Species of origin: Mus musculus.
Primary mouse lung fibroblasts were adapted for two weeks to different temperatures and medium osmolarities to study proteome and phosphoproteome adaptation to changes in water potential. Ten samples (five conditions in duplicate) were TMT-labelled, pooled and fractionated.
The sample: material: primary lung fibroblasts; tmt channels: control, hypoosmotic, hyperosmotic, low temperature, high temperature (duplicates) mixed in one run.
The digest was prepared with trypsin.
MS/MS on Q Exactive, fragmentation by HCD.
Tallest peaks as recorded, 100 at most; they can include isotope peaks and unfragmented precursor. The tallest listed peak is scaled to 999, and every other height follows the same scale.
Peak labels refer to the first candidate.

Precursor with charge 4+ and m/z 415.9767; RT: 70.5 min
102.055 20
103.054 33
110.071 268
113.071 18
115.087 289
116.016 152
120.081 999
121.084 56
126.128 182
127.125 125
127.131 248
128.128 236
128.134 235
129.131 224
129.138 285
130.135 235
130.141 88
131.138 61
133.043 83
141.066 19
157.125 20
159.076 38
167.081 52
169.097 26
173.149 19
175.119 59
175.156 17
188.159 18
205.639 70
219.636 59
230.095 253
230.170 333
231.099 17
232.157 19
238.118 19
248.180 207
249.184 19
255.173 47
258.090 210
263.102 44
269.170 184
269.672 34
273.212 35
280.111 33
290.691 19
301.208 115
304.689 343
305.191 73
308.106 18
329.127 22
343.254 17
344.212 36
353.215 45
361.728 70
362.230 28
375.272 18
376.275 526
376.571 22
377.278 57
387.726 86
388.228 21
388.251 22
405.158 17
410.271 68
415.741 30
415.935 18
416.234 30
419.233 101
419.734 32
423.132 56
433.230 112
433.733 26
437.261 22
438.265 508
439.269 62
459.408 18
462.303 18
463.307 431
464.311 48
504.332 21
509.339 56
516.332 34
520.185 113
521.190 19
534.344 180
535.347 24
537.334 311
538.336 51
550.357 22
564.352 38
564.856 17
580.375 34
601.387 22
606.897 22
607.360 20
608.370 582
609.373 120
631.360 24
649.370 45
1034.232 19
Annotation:
y1	376.275
y2	463.307
y2++	232.157
y3	534.344
y4	649.370
b1	301.208
b2	438.265
b2++	219.636
b3	537.334
b3++	269.170
b4	608.370
b4++	304.689
b5++	353.215
b6++	433.230
y3-H2O	516.332
y4-H2O	631.360
b5-H2O++	344.212
a1	273.212
a2	410.271
a3	509.339
a4	580.375
int AS-H2O	141.066
int AS	159.076
int AP	169.097
int PC[Carbamidomethyl]-CO	230.095
int PC[Carbamidomethyl]	258.090
int FD	263.102
int C[Carbamidomethyl]F-CO	280.111
int C[Carbamidomethyl]F	308.106
int APC[Carbamidomethyl]	329.127
int PC[Carbamidomethyl]F	405.158
int C[Carbamidomethyl]FD	423.132
int PC[Carbamidomethyl]FD	520.185
Imm-H	110.071
Imm-F	120.081
Imm-C(cam)	133.043
cleaved tag	230.170
tag reporter	126.128
tag reporter	127.125
tag reporter	127.131
tag reporter	128.128
tag reporter	128.134
tag reporter	129.131
tag reporter	129.138
tag reporter	130.135
tag reporter	130.141
tag reporter	131.138
Imm-F isotope	121.084
int PC[Carbamidomethyl]-CO isotope	231.099
b3++ isotope	269.672
b4++ isotope	305.191
y1 isotope	377.278
b6++ isotope	433.733
b2 isotope	439.269
y2 isotope	464.311
int PC[Carbamidomethyl]FD isotope	521.190
y3 isotope	535.347
b3 isotope	538.336
b4 isotope	609.373
Best candidate: [TMT6plex]-AHVAPC[Carbamidomethyl]FDASK[TMT6plex] - firm, 99%
Mass error: -1.9 ppm
Matched intensity: 83%
Backbone bonds with an ion: 10 of 10
Taxon: Mus musculus
Neutral mass: 1659.878 Da
Order not shown by the fragments: none